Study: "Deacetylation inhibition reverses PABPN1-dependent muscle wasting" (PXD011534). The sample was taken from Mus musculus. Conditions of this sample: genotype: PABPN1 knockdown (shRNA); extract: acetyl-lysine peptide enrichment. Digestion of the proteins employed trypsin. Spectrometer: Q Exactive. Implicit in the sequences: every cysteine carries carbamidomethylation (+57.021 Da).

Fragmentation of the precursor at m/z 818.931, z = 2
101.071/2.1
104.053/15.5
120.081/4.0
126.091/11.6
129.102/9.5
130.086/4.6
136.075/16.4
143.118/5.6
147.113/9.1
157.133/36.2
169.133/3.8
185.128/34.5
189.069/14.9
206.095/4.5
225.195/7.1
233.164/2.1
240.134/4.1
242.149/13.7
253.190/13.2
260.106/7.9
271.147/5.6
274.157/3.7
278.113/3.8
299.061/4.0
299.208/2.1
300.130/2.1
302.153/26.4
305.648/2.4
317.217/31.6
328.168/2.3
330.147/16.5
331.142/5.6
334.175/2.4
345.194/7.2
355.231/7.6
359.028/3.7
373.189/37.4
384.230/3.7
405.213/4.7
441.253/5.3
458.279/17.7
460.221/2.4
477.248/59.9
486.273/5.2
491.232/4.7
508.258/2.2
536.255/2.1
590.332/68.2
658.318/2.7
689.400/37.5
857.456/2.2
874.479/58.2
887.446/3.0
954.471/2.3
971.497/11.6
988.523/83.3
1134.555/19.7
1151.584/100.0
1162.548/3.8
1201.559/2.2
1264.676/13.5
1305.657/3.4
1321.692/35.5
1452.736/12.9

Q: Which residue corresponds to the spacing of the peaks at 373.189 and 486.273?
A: The separation is 113.084, consistent with leucine or isoleucine (L/I) at residue mass 113.084.

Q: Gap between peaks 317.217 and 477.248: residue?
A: gap=160.031; residue=cysteine (C) with carbamidomethylation; residue mass=160.031

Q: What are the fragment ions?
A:
mz,ion
147.113,y1
317.217,y2
477.248,y3
590.332,y4
689.400,y5
874.479,y7
988.523,y8
1151.584,y9
1264.676,y10
1321.692,y11
1452.736,y12
185.128,b2
373.189,b4
486.273,b5
129.102,y1-H2O
130.086,y1-NH3
299.208,y2-H2O
460.221,y3-NH3
857.456,y7-NH3
971.497,y8-NH3
1134.555,y9-NH3
157.133,a2
345.194,a4
458.279,a5
189.069,int MG
278.113,int YN
300.130,int NGQ
302.153,int LMG
331.142,int CK[Acetyl]
334.175,int GLY
101.071,imm Q
104.053,imm M
126.091,imm K(ac)-NH3
136.075,imm Y
143.118,imm K(ac)

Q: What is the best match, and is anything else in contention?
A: ALMGLYNGQVLCK[Acetyl]K (prob. 0.99)

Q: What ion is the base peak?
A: The ion y9 gives the peak at m/z 1151.584; it corresponds to the last 9 residues (YNGQVLCKK), charge 1+.

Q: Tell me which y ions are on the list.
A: y1, y2, y3, y4, y5, y7, y8, y9, y10, y11 and y12.

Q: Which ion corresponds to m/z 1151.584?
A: Ion y9 is the peak at m/z 1151.584: the last 9 residues (YNGQVLCKK), charge 1+.